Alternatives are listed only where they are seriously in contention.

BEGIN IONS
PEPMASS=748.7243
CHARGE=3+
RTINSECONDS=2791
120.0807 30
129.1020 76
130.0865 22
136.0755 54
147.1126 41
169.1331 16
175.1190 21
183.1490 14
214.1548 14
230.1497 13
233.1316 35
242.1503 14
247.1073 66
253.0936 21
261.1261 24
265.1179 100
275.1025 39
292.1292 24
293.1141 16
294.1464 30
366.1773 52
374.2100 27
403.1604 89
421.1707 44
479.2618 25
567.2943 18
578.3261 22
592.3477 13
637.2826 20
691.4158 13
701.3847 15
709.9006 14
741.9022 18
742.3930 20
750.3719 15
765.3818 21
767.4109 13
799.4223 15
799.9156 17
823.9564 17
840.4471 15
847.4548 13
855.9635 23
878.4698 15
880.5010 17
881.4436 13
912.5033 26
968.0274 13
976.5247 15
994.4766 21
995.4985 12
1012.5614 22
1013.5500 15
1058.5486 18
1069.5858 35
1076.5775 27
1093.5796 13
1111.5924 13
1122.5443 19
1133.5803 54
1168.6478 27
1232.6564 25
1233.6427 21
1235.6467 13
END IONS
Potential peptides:
#1 EYQIIDHLVGPTLKDEVM[+15.9949]K (secure)
PTMs: oxidation on M18
Chemical formula: C100H162N24O32S
Monoisotopic mass: 2243.1508 Da
Mass error: +0.1 ppm
Share of listed intensity explained: 70%
Cleavages seen: 13 of 18
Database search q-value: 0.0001
Observed mass: 2243.151 Da
Fragment annotation: y1 = 147.1126, y2 = 294.1464, y5 = 637.2826, y6 = 765.3818, y7 = 878.4698, y9 = 1076.5775, y10 = 1133.5803, y10(2+) = 567.2943, y11 = 1232.6564, y13(2+) = 741.9022, y14(2+) = 799.4223, y15(2+) = 855.9635, y16(2+) = 912.5033, y17(2+) = 976.5247, b2 = 293.1141, b3 = 421.1707, b9 = 1111.5924, y1-H2O = 129.1020, y1-NH3 = 130.0865, y2-CH4SO = 230.1497, y6-CH4SO = 701.3847, y9-CH4SO = 1012.5614, y9-H2O = 1058.5486, y10-CH4SO = 1069.5858, y13-CH4SO(2+) = 709.9006, y15-CH4SO(2+) = 823.9564, y15-NH3(2+) = 847.4548, y16-CH4SO(2+) = 880.5010, y17-NH3(2+) = 968.0274, b2-H2O = 275.1025, b3-H2O = 403.1604, b8-NH3 = 995.4985, b9-H2O = 1093.5796, a2 = 265.1179, internal-QI-CO = 214.1548, internal-QI = 242.1503, internal-DH = 253.0936, internal-YQ = 292.1292, internal-IDH = 366.1773, internal-IIDH = 479.2618, immonium Y = 136.0755

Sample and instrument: Sample species: Arabidopsis thaliana. The study examines how Rubisco large subunit (RbcL) in Arabidopsis is processed at its N-terminus by chloroplast aminopeptidases (MetAP1C, AMPP2) and the acetyltransferase GNAT7. It asks how disrupting this pathway affects Rubisco assembly, stimulation and stability. This dataset is a quantitative proteome analysis related to AMPP2. Proteins were digested with trypsin. The instrument in this experiment was Orbitrap Exploris 480; ions were fragmented by HCD.